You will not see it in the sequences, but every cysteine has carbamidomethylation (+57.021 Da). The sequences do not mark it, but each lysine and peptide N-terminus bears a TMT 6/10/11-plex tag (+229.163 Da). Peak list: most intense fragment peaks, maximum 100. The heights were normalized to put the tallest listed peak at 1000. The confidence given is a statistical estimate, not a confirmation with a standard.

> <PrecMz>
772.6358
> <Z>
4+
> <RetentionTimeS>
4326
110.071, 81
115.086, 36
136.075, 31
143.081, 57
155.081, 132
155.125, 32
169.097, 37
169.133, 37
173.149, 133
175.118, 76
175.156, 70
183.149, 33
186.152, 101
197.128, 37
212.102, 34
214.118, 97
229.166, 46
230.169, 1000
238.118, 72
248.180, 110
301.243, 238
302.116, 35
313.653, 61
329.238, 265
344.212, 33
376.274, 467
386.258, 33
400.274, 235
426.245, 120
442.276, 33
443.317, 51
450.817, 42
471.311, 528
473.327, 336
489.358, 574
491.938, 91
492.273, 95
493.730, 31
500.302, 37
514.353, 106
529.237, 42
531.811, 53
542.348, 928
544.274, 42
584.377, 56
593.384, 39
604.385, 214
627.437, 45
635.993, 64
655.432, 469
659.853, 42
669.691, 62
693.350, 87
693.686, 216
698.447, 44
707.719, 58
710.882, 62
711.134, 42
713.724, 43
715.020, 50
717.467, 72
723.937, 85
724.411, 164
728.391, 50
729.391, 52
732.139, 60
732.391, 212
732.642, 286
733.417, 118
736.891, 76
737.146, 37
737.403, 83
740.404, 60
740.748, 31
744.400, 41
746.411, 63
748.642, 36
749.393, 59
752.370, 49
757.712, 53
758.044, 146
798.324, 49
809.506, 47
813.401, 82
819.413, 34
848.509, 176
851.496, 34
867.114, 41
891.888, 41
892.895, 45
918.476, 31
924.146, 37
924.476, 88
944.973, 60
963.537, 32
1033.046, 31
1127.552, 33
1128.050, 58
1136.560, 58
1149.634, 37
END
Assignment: VAAALPGM[Oxidation]ES[Phospho]TQDRSREDMIDIK
Match probability: 0.70
Close rivals: VAAALPGM[Oxidation]ESTQDRS[Phospho]REDMIDIK (0.20); VAAALPGM[Oxidation]EST[Phospho]QDRSREDMIDIK (0.05)
The doubt is over which residue is modified.
Precursor neutral mass: 3086.514 Da
Fragment annotation for the first candidate:
y1: 376.274
y2: 489.358
y3: 604.385
y4: 717.467
y5: 848.509
y6: 963.537
y10++: 746.411
y13++: 918.476
b1: 329.238
b2: 400.274
b3: 471.311
b4: 542.348
b5: 655.432
b7: 809.506
y10-H2O++: 737.403
a1: 301.243
a3: 443.317
a4: 514.353
a5: 627.437
int. AA-CO: 115.086
int. AA: 143.081
int. PG: 155.081
int. AAA: 214.118
int. PGM[Oxidation]: 302.116
whole tag: 230.169

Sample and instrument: Species sampled: Homo sapiens. The sample: strain: HuCCT1; material: biliary tract cancer cells; extract: IMAC phosphopeptide enrichment. The enzyme used for digestion was trypsin. Acquired on Q Exactive.